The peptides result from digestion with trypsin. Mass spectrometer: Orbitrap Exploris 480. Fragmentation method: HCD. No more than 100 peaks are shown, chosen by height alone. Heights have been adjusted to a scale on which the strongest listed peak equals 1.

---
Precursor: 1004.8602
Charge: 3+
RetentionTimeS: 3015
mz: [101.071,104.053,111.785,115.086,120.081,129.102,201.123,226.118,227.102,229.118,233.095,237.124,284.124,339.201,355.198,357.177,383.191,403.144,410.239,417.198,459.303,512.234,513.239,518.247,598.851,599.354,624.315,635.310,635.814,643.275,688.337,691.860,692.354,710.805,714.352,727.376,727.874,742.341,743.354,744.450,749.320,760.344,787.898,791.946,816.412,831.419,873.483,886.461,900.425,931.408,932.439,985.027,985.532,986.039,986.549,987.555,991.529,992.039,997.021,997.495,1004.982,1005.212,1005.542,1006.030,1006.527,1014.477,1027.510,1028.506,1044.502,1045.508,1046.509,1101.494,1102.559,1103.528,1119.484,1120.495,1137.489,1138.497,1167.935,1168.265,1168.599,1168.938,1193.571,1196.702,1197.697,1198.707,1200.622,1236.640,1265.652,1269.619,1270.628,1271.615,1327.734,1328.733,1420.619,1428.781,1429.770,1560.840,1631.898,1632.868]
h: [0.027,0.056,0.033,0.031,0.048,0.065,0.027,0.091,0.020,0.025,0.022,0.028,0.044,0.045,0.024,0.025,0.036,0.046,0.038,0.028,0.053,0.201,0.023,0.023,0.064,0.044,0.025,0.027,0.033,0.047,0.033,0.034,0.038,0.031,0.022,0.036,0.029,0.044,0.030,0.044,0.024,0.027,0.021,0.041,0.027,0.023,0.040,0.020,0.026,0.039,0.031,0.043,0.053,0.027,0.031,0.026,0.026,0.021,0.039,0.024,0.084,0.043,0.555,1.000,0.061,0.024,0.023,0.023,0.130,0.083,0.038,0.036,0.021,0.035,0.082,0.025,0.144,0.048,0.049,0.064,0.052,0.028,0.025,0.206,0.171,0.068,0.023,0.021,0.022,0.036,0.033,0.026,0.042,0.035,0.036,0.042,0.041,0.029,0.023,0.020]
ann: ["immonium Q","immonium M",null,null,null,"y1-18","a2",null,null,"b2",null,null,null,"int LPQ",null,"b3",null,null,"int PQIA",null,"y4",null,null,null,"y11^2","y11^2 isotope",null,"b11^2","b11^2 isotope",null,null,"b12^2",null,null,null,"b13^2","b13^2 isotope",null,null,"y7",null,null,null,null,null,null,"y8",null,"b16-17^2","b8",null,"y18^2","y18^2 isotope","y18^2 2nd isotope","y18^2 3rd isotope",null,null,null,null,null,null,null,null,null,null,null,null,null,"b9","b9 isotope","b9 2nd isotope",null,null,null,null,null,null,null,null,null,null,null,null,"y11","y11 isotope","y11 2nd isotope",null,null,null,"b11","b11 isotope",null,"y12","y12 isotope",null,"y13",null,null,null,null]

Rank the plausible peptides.
- DLQKEEGMLPQIAMTMPLLEGLDGVRK | almost certain, 99%

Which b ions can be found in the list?
b2, b3, b8, b9, b11, b12 and b13.

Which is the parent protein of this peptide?
Tyrosine--tRNA ligase (Amuc_0140, B2ULU0), residues 199 to 225.

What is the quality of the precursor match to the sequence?
A theoretical m/z of 1004.8571 puts the error at +3.1 ppm.